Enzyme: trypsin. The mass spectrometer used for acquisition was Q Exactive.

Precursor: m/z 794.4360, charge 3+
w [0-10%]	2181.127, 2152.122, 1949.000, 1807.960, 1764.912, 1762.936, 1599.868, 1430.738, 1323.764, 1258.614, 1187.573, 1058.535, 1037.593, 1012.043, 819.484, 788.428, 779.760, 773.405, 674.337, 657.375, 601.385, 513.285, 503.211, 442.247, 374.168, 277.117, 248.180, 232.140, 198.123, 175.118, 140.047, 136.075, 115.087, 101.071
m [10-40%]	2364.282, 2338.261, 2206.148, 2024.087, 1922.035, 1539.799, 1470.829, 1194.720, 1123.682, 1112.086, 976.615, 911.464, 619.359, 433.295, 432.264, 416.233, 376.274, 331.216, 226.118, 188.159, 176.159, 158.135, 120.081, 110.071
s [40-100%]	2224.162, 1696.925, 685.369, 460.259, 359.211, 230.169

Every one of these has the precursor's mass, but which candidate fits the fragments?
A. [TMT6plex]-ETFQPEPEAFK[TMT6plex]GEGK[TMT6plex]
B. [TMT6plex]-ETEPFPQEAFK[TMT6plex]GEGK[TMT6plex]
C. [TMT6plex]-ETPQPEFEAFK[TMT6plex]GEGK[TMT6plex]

C; [TMT6plex]-ETPQPEFEAFK[TMT6plex]GEGK[TMT6plex]. Series b and y, matched ions: 16 for A, 16 for B and 21 for C.

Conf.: 99%
Explained peaks: immonium Q = 101.071 | immonium F = 120.081 | internal PQ-CO = 198.123 | internal PQ = 226.118 | tag ion = 230.169 | internal EF = 277.117 | a1 = 331.216 | b1 = 359.211 | internal PEF = 374.168 | y1 = 376.274 | a2 = 432.264 | y2 = 433.295 | b2-H2O = 442.247 | b2 = 460.259 | internal PEFE = 503.211 | y4 = 619.359 | a4 = 657.375 | b4 = 685.369 | p-H2O+++ = 788.428 | b6 = 911.464 | y5 = 976.615 | y14++ = 1012.043 | b7 = 1058.535 | y6 = 1123.682 | b8 = 1187.573 | y7 = 1194.720 | b9 = 1258.614 | y8 = 1323.764 | y9 = 1470.829 | y10 = 1599.868 | y11 = 1696.925 | b11 = 1762.936 | y12-NH3 = 1807.960 | y13 = 1922.035 | b13 = 1949.000